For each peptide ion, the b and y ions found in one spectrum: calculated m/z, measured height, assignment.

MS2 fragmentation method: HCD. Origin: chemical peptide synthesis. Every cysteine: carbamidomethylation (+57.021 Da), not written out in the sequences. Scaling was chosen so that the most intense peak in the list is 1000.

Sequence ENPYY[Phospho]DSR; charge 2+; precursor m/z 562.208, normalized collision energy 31
175.1190 Th / 60 <y1+>
244.0928 Th / 70 <b2+>
262.1510 Th / 310 <y2+>
377.1779 Th / 50 <y3+>
392.1391 Th / 10 <y5++>
440.6655 Th / 1000 <y6++>
497.6870 Th / 10 <y7++>
620.2076 Th / 220 <y4+>
783.2709 Th / 220 <y5+>
880.3237 Th / 520 <y6+>

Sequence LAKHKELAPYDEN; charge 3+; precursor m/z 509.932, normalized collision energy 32
133.0608 Th / 1000 <y1+>
185.1284 Th / 70 <b2+>
262.1034 Th / 30 <y2+>
313.2234 Th / 20 <b3+>
354.2136 Th / 30 <b6++>
410.7556 Th / 40 <b7++>
446.2742 Th / 380 <b8++>
450.2823 Th / 30 <b4+>
494.8005 Th / 360 <b9++>
576.3322 Th / 240 <b10++>
578.3773 Th / 20 <b5+>
633.8457 Th / 500 <b11++>
637.2464 Th / 20 <y5+>
698.3670 Th / 210 <b12++>
707.4199 Th / 60 <b6+>
820.5040 Th / 40 <b7+>
891.5411 Th / 180 <b8+>

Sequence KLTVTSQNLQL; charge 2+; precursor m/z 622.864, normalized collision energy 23
132.1019 Th / 90 <y1+>
242.1863 Th / 80 <b2+>
260.1605 Th / 730 <y2+>
343.2340 Th / 120 <b3+>
373.2445 Th / 90 <y3+>
379.7240 Th / 10 <b7++>
436.7455 Th / 430 <b8++>
442.3024 Th / 400 <b4+>
487.2875 Th / 50 <y4+>
493.2875 Th / 760 <b9++>
543.3501 Th / 270 <b5+>
557.3168 Th / 600 <b10++>
615.3461 Th / 30 <y5+>
630.3821 Th / 70 <b6+>
702.3781 Th / 60 <y6+>
758.4407 Th / 220 <b7+>
803.4258 Th / 100 <y7+>
872.4836 Th / 690 <b8+>
902.4942 Th / 30 <y8+>
985.5677 Th / 1000 <b9+>
1003.5419 Th / 20 <y9+>
1113.6262 Th / 130 <b10+>

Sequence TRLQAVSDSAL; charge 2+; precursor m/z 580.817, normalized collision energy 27
132.1019 Th / 370 <y1+>
203.1390 Th / 340 <y2+>
258.1561 Th / 40 <b2+>
285.6715 Th / 10 <b5++>
290.1711 Th / 90 <y3+>
335.2057 Th / 90 <b6++>
371.2401 Th / 20 <b3+>
378.7218 Th / 70 <b7++>
405.1980 Th / 20 <y4+>
436.2352 Th / 110 <b8++>
479.7513 Th / 400 <b9++>
492.2300 Th / 70 <y5+>
499.2987 Th / 180 <b4+>
515.2698 Th / 110 <b10++>
570.3358 Th / 260 <b5+>
591.2985 Th / 30 <y6+>
662.3356 Th / 20 <y7+>
669.4042 Th / 1000 <b6+>
756.4363 Th / 210 <b7+>
871.4632 Th / 370 <b8+>
958.4952 Th / 580 <b9+>
1029.5323 Th / 760 <b10+>

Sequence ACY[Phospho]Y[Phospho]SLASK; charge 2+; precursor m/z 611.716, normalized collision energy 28
147.1128 Th / 230 <y1+>
232.0750 Th / 200 <b2+>
234.1448 Th / 320 <y2+>
305.1819 Th / 260 <y3+>
475.1047 Th / 50 <b3+>
505.2980 Th / 60 <y5+>
576.1976 Th / 1000 <y8++>
748.3277 Th / 200 <y6+>
805.1664 Th / 60 <b5+>
991.3574 Th / 620 <y7+>

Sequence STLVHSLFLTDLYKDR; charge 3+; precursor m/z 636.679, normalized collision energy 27
175.1190 Th / 120 <y1+>
189.0870 Th / 150 <b2+>
290.1459 Th / 50 <y2+>
291.1557 Th / 50 <y4++>
302.1711 Th / 260 <b3+>
347.6978 Th / 160 <y5++>
369.7109 Th / 10 <b7++>
401.2395 Th / 90 <b4+>
405.2112 Th / 70 <y6++>
418.2408 Th / 140 <y3+>
443.2451 Th / 20 <b8++>
455.7351 Th / 200 <y7++>
499.7871 Th / 30 <b9++>
512.2771 Th / 80 <y8++>
538.2984 Th / 100 <b5+>
550.3110 Th / 30 <b10++>
581.3042 Th / 340 <y4+>
585.8113 Th / 80 <y9++>
607.8244 Th / 50 <b11++>
625.3304 Th / 120 <b6+>
642.3533 Th / 80 <y10++>
685.8694 Th / 360 <y11++>
694.3882 Th / 160 <y5+>
738.4145 Th / 70 <b7+>
745.8981 Th / 120 <b13++>
754.3988 Th / 1000 <y12++>
803.9330 Th / 300 <y13++>
809.4152 Th / 240 <y6+>
860.4750 Th / 200 <y14++>
867.4590 Th / 70 <b15++>
885.4828 Th / 230 <b8+>
910.4629 Th / 250 <y7+>
910.9989 Th / 10 <y15++>
998.5670 Th / 90 <b9+>
1023.5469 Th / 70 <y8+>
1170.6154 Th / 50 <y9+>
1214.6416 Th / 90 <b11+>
1283.6995 Th / 30 <y10+>
1327.7256 Th / 10 <b12+>
1370.7314 Th / 40 <y11+>